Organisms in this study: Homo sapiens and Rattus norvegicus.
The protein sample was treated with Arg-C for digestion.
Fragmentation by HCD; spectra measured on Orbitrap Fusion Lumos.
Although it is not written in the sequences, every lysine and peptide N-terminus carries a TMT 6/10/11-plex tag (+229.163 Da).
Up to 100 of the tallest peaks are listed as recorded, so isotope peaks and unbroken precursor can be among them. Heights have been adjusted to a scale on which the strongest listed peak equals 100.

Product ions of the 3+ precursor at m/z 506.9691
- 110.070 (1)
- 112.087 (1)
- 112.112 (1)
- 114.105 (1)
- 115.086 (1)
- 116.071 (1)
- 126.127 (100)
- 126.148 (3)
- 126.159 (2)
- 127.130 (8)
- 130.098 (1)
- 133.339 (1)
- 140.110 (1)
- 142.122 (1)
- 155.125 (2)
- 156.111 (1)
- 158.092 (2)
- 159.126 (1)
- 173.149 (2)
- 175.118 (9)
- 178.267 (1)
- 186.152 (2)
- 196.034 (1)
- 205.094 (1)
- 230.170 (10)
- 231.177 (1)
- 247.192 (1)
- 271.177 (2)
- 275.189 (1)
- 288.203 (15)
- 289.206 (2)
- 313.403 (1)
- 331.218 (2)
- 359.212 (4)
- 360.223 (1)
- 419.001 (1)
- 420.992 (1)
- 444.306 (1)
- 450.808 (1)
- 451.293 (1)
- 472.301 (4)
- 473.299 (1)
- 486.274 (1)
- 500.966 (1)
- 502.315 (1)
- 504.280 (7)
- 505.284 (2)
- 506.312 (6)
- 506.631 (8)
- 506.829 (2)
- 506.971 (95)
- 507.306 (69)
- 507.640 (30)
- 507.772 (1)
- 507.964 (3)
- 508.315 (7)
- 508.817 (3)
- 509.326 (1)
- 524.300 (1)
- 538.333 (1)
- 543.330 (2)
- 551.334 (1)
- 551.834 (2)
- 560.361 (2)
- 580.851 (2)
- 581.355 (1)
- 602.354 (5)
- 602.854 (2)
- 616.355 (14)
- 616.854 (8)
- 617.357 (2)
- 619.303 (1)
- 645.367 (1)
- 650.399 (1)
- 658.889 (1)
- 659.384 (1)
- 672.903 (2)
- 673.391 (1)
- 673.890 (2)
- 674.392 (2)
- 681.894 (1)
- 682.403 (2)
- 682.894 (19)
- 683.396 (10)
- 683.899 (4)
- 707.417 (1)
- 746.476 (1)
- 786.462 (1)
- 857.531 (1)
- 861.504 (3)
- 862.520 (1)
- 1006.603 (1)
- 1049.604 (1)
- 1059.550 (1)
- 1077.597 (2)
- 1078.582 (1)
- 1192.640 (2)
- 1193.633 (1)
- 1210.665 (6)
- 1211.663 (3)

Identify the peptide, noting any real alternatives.
ELAKDSELR
Match confidence: 0.99

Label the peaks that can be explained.
Imm-R-NH3 112.087 | reporter ion 126.127 | reporter ion 127.130 | y1-NH3 158.092 | y1 175.118 | cleaved tag 230.170 | y2-NH3 271.177 | y2 288.203 | y2 M+1 289.206 | a1 331.218 | b1 359.212 | a2 444.306 | b4++ 450.808 | b2 472.301 | y4-H2O 486.274 | p-H2O+++ 500.966 | y4 504.280 | y4 M+1 505.284 | p+++ 506.971 | p+++ M+1 507.306 | p+++ M+2 507.640 | y7++ 524.300 | b3 543.330 | b6++ 551.834 | y8++ 580.851 | y8++ M+1 581.355 | b7++ 616.355 | b7++ M+1 616.854 | b7++ M+2 617.357 | y5 619.303 | b8++ 672.903

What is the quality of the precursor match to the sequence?
The m/z calculates to 506.9679, so the error is +2.3 ppm.

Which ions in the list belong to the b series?
b1, b2, b3, b4, b6, b7 and b8.

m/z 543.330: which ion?
Assignment for m/z 543.330: b3, i.e. the first 3 residues (ELA), charge 1+.

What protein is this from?
KRR1 small subunit processome component homolog (KRR1, Q13601, Homo sapiens), residues 227 to 235 (other genes whose proteins hold it: 2).